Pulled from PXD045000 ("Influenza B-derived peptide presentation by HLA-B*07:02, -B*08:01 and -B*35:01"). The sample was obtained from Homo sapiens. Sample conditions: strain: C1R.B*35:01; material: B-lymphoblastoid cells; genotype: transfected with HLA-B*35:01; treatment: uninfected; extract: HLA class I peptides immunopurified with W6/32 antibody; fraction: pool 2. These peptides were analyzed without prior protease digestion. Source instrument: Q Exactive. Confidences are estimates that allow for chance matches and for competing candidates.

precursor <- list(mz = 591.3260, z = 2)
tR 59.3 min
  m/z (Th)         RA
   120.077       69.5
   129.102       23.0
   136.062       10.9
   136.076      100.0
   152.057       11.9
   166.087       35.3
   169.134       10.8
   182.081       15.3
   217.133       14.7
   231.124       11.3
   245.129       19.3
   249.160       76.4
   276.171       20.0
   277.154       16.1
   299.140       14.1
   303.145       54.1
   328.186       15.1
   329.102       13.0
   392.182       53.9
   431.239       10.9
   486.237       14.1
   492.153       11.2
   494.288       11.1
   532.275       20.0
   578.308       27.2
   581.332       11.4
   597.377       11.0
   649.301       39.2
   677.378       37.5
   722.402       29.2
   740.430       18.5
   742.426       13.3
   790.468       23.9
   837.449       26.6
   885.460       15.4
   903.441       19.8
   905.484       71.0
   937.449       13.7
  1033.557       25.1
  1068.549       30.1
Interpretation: LYDIVFKHF (99%)
Modified residues: none
Theoretical neutral mass: 1180.6281 Da
Matched intensity: 54%
Bond coverage: 8 of 8
Protein: Nuclear autoantigen Sp-100 (SP100, P23497)
Observed mass: 1180.637 Da
Residues whose order the peaks leave open: none
Assignments:
166.087,y1
303.145,y2
431.239,y3
578.308,y4
677.378,y5
790.468,y6
905.484,y7
1068.549,y8
277.154,b2
392.182,b3
249.160,a2
276.171,int(FK)
328.186,int(DIV)
136.076,imm. Y